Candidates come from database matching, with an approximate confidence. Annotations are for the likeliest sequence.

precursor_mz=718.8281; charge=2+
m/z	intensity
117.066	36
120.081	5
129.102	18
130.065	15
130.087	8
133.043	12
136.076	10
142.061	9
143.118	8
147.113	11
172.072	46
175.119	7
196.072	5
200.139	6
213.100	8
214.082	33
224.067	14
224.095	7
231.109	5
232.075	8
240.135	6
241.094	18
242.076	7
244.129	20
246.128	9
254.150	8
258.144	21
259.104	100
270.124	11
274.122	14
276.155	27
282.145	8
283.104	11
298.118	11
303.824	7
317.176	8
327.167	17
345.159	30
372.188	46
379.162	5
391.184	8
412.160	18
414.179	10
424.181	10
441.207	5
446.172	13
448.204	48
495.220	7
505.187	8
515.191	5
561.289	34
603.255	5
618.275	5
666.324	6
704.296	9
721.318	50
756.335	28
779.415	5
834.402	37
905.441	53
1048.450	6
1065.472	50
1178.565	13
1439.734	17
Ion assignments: a1+ (117.07), y1-H2O+ (129.10), y1-NH3+ (130.09), imm C(cam) (133.04), y1+ (147.11), a2+ (231.11), internal C[Carbamidomethyl]A (232.08), b2-H2O+ (241.09), b2-NH3+ (242.08), internal LC[Carbamidomethyl]-CO (246.13), y2-H2O+ (258.14), b2+ (259.10), internal LC[Carbamidomethyl] (274.12), y2+ (276.16), internal LC[Carbamidomethyl]A (345.16), b3+ (372.19), y3+ (391.18), internal C[Carbamidomethyl]IGD (446.17), y4+ (448.20), internal C[Carbamidomethyl]ALC[Carbamidomethyl] (505.19), b4-NH3+ (515.19), y5+ (561.29), b5+ (603.26), y6-NH3+ (704.30), y6+ (721.32), y7+ (834.40), y8+ (905.44), y9-NH3+ (1048.45), y9+ (1065.47), y10+ (1178.57)
Suggested sequence: [Carbamidomethyl]-SNLC[Carbamidomethyl]ALC[Carbamidomethyl]IGDEK
Conf.: fair

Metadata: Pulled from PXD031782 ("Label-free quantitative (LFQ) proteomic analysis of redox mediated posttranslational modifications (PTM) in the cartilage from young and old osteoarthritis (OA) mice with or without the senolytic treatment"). The sample was obtained from Mus musculus. Conditions of this sample: strain: C57BL/6; material: knee joint cartilage; health: osteoarthritis (anterior cruciate ligament transection). The protease here was trypsin. Note that the instrument was Q Exactive HF.